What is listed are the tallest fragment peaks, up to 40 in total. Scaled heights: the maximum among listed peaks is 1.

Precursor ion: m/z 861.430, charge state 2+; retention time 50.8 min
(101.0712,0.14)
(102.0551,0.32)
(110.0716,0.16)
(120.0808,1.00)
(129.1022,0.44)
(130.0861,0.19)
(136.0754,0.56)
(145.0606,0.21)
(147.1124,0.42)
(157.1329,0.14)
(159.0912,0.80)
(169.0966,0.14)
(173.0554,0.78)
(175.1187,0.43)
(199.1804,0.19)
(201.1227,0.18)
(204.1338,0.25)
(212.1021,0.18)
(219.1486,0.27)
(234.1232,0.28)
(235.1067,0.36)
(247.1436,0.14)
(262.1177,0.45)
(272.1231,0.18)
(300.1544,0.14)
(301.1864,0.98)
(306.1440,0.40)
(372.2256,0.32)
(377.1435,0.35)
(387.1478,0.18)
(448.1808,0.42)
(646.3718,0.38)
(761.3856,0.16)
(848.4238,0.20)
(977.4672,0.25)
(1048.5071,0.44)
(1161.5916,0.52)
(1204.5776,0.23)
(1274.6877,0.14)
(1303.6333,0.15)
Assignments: 175.1187 (y1); 646.3718 (y6); 761.3856 (y7); 848.4238 (y8); 977.4672 (y9); 1048.5071 (y10); 1161.5916 (y11); 1274.6877 (y12); 262.1177 (b2); 377.1435 (b3); 448.1808 (b4); 234.1232 (a2); 300.1544 (internal-DAI); 102.0551 (immonium E); 120.0808 (immonium F)
Call: NFDAILAESDGIMVAR
Certainty: high
Molecular formula: C74H120N20O25S | Monoisotopic mass: 1720.8454 Da | Bond coverage: 10 of 15 | Measured neutral mass: 1720.845 Da

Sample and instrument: The origin of the sample is Prorocentrum donghaiense. Conditions of this sample: material: cells (field phytoplankton); setting: coastal sea, dinoflagellate bloom area; extract: tryptic peptides, high-pH reversed-phase fraction. Proteins were digested with trypsin. MS2 spectra: HCD, acquired on Q Exactive HF.